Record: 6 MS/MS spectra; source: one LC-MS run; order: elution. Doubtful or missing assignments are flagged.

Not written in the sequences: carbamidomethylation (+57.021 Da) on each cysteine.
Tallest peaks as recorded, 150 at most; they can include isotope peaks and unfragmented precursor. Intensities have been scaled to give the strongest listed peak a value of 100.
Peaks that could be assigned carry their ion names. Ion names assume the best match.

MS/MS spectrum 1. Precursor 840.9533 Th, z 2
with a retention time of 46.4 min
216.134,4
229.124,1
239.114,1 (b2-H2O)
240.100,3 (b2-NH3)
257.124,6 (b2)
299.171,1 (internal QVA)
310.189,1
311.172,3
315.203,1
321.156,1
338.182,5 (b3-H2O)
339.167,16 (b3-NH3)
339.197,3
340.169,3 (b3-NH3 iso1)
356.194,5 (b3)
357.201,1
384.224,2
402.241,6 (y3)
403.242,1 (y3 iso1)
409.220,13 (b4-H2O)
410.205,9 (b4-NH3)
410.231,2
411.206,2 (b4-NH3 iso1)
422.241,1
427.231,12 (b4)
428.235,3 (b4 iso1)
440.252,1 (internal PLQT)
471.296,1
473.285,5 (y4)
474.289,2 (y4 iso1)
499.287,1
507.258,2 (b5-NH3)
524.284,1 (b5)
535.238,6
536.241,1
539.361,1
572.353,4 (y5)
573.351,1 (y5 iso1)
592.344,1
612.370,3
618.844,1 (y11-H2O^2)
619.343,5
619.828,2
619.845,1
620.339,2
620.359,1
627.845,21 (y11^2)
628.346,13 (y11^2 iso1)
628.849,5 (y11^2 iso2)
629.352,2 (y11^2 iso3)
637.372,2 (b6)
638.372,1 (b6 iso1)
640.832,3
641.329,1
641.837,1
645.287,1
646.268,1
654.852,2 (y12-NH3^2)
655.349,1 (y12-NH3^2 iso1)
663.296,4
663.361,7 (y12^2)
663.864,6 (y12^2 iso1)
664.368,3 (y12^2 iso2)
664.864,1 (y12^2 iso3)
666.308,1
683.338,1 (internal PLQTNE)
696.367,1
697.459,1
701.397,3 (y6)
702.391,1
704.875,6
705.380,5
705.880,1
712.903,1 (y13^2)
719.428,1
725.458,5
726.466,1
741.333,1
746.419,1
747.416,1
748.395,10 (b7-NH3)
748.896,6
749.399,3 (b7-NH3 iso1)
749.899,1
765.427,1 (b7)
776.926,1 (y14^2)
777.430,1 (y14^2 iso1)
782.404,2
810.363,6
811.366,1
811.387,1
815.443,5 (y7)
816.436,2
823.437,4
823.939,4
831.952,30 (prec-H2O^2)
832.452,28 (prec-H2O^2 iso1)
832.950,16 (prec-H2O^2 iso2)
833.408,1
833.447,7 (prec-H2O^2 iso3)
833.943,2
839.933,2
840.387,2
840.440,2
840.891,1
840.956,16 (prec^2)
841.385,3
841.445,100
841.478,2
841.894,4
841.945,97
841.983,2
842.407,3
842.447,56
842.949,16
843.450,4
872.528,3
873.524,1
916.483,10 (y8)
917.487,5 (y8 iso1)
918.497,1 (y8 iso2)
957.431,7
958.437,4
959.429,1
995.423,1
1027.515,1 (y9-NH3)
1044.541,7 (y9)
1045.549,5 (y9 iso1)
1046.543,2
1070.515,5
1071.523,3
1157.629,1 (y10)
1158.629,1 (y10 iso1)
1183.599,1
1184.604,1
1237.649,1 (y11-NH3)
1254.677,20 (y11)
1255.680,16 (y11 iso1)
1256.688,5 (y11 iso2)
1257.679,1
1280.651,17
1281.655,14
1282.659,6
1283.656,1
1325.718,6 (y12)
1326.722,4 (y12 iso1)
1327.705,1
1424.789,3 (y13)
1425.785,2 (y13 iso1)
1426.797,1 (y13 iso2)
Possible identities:
* QQVAPLQTNEVANIR, probability 0.50
* QQVAPLQTNEVANLR, probability 0.50
Leucine and isoleucine cannot be told apart here.

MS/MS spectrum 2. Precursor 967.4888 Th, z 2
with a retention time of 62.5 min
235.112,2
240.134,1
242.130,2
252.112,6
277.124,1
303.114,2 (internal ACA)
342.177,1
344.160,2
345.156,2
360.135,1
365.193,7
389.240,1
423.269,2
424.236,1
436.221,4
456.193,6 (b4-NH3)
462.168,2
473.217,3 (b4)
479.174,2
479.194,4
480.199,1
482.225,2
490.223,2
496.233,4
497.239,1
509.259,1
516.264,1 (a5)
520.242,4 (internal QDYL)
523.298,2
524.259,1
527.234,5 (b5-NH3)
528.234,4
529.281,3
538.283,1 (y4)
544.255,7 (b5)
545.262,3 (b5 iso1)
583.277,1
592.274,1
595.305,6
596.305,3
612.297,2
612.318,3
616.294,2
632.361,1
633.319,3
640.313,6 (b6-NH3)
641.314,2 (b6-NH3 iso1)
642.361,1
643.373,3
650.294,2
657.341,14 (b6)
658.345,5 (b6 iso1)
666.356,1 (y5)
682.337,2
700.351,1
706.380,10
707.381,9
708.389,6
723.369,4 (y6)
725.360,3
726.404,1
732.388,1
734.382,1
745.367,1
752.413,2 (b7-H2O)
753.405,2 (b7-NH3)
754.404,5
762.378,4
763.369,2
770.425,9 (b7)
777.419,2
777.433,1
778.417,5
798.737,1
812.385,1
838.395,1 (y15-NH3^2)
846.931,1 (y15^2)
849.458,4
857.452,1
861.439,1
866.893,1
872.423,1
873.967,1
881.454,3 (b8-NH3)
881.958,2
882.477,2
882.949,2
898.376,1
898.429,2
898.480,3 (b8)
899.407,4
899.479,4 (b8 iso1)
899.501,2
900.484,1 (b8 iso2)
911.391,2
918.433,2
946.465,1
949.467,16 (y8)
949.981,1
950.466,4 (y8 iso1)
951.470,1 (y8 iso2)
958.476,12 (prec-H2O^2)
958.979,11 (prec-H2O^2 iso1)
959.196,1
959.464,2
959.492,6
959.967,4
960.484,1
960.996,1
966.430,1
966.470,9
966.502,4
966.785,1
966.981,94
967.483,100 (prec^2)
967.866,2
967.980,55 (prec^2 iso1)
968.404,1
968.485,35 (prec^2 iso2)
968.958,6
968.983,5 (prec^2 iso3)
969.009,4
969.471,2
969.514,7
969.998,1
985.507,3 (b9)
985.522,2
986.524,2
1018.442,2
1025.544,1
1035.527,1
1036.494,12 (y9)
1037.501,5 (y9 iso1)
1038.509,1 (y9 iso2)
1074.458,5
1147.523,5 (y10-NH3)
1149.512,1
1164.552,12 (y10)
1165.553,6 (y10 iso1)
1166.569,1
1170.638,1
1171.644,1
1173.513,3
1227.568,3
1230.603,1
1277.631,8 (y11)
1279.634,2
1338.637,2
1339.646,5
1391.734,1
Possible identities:
* QLACALIQSPEGQDYLK, probability 0.99
Theoretical neutral mass: 1932.9615 Da | Backbone bonds with an ion: 10 of 16

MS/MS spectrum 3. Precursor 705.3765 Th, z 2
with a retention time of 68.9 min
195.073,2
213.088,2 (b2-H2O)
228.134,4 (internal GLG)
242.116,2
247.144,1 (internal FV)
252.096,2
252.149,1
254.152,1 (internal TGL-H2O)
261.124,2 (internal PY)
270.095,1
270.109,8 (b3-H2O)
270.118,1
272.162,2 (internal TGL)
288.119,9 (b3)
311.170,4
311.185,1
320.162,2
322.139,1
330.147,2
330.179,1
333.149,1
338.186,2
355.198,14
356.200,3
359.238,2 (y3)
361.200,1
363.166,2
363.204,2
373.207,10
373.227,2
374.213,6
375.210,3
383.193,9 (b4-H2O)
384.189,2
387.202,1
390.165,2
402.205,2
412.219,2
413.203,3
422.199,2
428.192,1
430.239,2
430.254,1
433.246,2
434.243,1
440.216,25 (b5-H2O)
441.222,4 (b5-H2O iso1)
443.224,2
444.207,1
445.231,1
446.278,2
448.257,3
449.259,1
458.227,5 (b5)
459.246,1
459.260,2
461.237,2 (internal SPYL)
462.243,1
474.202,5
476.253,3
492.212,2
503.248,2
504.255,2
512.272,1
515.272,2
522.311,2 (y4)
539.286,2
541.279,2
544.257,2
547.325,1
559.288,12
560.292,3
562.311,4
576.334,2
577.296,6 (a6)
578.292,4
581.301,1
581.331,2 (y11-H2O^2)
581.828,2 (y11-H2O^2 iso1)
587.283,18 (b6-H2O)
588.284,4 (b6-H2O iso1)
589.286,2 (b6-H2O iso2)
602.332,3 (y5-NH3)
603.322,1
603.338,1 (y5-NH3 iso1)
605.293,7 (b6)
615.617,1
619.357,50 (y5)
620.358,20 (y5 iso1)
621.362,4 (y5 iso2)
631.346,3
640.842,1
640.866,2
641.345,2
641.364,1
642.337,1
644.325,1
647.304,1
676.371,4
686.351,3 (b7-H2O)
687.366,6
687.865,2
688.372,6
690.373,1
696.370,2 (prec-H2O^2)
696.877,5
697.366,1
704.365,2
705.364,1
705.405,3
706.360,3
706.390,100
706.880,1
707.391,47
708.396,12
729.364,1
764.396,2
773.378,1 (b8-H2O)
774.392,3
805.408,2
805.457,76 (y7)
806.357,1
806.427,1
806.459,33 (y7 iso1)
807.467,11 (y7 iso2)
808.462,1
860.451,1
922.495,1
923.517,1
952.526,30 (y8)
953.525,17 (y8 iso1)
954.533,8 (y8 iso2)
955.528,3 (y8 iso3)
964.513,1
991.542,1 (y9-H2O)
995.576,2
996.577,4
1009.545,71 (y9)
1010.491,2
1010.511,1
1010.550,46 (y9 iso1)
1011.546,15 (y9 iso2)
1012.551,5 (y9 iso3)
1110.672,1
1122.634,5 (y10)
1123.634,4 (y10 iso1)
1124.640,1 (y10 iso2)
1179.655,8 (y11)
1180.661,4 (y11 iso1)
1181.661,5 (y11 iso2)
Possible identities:
* ETGLGFVSPYLAR, probability 0.99
Theoretical neutral mass: 1408.7351 Da | Backbone bonds with an ion: 8 of 12

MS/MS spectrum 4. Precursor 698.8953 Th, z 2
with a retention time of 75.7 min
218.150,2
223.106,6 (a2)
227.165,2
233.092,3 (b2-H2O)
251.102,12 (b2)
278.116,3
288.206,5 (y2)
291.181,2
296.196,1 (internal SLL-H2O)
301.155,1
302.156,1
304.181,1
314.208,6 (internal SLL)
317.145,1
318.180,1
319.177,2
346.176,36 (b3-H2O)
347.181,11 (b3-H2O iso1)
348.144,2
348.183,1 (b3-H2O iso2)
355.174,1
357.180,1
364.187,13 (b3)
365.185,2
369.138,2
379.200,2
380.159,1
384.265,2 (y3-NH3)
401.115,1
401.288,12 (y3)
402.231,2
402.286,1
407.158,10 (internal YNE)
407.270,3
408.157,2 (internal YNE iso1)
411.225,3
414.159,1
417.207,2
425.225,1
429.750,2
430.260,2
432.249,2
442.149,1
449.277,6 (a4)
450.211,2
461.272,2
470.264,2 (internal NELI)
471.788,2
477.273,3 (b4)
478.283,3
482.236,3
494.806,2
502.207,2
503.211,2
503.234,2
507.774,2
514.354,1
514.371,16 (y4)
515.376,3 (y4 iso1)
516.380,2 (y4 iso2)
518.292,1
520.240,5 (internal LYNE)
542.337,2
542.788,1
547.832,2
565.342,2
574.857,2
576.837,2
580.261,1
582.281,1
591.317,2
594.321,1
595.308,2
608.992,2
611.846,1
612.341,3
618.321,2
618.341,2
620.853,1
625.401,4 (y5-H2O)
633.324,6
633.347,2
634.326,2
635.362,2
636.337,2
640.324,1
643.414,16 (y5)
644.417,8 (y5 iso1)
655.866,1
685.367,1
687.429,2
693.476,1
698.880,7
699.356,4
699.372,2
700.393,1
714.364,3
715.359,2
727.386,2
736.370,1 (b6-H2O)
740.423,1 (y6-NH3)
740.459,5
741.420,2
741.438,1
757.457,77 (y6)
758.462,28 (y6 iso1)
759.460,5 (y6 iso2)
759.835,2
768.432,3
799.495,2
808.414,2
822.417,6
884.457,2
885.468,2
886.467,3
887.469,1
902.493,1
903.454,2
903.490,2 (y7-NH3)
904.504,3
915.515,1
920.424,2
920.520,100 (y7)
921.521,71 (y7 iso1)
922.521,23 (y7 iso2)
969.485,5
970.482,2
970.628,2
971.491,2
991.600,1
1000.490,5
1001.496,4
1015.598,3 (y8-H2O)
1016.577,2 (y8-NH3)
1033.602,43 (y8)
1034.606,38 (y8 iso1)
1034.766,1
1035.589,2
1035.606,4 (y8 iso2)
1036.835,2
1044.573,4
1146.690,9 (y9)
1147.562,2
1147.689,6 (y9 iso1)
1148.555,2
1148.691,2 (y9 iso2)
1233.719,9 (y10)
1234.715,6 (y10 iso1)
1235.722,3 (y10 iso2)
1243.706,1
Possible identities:
* YSLLYNELIIR, probability 0.99
Theoretical neutral mass: 1395.7762 Da | Backbone bonds with an ion: 9 of 10

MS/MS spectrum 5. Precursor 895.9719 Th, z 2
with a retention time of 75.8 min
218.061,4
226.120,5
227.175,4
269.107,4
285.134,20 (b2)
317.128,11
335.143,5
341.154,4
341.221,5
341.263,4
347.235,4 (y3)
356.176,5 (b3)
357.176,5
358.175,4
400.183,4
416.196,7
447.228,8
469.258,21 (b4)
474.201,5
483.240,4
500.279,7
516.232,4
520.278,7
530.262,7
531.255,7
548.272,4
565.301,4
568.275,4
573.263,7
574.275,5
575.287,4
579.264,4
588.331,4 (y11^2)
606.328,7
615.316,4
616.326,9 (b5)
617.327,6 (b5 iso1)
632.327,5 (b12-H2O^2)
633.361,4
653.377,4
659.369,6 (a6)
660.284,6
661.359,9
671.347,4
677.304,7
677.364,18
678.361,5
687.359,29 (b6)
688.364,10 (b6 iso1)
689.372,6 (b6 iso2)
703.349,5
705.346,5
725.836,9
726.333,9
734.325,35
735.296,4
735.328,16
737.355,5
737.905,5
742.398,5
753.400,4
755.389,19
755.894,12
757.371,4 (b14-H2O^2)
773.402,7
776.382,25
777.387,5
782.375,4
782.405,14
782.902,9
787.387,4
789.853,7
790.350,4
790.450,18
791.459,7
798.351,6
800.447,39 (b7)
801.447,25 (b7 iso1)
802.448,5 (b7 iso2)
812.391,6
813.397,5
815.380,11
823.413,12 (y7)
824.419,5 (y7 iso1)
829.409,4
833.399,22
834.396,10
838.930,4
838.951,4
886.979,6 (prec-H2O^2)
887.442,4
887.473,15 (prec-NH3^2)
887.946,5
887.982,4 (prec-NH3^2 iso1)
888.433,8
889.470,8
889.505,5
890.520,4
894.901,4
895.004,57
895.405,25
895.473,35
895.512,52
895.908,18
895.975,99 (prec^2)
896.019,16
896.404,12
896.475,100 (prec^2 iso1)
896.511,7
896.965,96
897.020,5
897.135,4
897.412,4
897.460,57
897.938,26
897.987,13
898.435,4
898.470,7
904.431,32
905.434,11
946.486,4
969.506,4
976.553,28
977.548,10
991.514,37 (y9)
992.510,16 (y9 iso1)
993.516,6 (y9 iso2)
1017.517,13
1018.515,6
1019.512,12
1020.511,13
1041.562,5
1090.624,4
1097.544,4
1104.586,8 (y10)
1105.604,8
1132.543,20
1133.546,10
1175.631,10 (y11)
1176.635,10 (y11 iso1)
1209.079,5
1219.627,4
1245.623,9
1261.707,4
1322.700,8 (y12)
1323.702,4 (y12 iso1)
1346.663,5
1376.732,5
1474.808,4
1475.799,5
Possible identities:
* HFAIFAIPAPSEYSLK, probability 0.90
Theoretical neutral mass: 1789.9403 Da | Backbone bonds with an ion: 8 of 15

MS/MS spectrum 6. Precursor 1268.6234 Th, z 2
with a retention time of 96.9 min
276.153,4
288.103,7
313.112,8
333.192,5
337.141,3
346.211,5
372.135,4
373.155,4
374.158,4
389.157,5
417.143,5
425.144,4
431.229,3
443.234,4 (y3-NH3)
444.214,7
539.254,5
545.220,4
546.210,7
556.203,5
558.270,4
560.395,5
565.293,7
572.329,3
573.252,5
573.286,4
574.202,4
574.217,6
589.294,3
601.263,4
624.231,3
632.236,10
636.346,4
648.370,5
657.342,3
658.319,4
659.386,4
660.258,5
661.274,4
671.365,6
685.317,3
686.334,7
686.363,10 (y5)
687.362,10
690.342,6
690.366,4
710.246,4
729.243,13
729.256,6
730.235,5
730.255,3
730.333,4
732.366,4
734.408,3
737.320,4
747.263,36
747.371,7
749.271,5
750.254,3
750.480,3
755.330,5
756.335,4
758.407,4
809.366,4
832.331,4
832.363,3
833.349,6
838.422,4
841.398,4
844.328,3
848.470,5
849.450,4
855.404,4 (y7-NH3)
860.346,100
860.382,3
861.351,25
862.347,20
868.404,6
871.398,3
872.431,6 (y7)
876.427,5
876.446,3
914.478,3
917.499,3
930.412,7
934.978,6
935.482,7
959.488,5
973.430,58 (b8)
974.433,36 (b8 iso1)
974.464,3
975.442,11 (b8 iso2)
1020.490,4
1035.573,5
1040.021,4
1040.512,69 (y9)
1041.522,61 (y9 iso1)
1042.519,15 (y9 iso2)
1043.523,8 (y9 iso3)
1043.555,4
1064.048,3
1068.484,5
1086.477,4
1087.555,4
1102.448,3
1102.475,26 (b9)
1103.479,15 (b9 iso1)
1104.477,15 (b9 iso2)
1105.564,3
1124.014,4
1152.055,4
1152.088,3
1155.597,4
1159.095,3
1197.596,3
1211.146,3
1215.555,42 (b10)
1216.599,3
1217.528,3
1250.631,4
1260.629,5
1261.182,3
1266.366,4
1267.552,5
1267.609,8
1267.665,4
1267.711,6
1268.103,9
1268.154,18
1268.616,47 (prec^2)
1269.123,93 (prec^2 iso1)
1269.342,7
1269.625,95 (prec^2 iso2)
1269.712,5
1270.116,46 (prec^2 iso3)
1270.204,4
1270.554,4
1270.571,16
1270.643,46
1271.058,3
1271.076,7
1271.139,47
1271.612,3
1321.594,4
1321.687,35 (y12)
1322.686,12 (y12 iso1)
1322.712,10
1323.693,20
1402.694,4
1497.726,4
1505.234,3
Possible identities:
* (+42.01)-MTDQQDIVELPAIPADAPEWVR, probability 0.85
Theoretical neutral mass: 2535.2315 Da | Backbone bonds with an ion: 6 of 21

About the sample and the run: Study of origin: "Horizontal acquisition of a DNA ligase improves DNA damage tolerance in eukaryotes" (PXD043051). Sample species: Adineta vaga. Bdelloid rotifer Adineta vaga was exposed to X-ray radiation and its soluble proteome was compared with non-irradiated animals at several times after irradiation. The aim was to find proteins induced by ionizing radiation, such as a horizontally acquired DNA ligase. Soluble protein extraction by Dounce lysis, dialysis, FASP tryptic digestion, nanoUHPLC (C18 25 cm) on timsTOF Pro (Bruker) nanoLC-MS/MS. The proteins underwent trypsin digestion. Acquisition was done on timsTOF Pro.